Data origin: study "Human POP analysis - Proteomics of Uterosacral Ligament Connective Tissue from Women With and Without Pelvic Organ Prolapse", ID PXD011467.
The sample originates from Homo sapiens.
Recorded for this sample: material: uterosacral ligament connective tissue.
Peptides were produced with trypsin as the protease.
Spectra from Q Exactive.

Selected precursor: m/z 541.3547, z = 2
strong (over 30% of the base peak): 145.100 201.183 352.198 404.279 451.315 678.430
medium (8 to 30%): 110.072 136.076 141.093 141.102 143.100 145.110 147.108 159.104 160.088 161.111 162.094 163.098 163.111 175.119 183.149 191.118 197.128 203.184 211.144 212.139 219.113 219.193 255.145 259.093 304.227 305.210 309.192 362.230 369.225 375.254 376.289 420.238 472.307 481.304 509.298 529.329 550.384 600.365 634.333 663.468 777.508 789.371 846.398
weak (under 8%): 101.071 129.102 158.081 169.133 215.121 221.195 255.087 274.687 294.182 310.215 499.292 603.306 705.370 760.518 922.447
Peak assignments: y1 +R 175.12 | y3 +PP 369.23 | y6 +PVI 678.43 | b1 +[+304.2054]-V 404.28 | y2-NH3 255.15 | y3-NH3 352.20 | a1 376.29 | int. PVI 310.22
Best hit: [+304.2054]-VPVIPPR
Confidence: more likely than not, 75%